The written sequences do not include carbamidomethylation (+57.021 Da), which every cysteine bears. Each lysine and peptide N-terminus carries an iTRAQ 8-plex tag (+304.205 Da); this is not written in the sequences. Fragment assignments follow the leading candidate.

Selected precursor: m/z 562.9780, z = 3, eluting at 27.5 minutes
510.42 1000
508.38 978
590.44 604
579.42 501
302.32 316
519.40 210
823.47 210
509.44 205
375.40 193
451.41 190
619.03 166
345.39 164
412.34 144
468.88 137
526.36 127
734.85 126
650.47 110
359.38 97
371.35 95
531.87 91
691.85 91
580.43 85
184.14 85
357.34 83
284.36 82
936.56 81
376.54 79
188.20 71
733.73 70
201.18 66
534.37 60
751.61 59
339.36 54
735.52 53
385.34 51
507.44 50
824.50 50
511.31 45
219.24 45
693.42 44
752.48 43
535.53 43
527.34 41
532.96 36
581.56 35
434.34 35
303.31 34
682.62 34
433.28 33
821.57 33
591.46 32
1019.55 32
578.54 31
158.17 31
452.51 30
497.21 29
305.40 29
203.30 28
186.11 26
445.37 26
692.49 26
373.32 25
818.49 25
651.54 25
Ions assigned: y1 (451.41), y2 (508.38), y3 (579.42), y4 (650.47), y5 (751.61), b2 (534.37), b5 (823.47), b5++ (412.34), b6 (936.56), b7++ (519.40), b9++ (590.44), b10++ (619.03), y1-NH3 (434.34), b7-H2O (1019.55), b7-H2O++ (510.42), y1 isotope (452.51), y2 isotope (509.44), y3 isotope (580.43), y4 isotope (651.54), b5 isotope (824.50)
Proposed peptides:
  NDM(+15.99)AALTAAGK - 99%
Modified residues: oxidation on M3; Formula: C57[13C]14H123N19[15N]2O23S; Calculated mass: 1685.9232 Da; Error: -6.5 ppm; Bonds covered: 7 of 10; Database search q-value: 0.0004; Neutral mass: 1685.912 Da; Residues the ladder does not order: N1-D2, M3-A5

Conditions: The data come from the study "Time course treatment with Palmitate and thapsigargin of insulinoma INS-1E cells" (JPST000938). Sample origin: Rattus rattus. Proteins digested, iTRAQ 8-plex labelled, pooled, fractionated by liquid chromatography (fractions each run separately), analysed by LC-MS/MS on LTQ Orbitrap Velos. The peptides come from proteins digested with trypsin. Run on LTQ Orbitrap Velos, fragmented with CID. Low-resolution MS/MS; allow 0.5 m/z on fragment masses.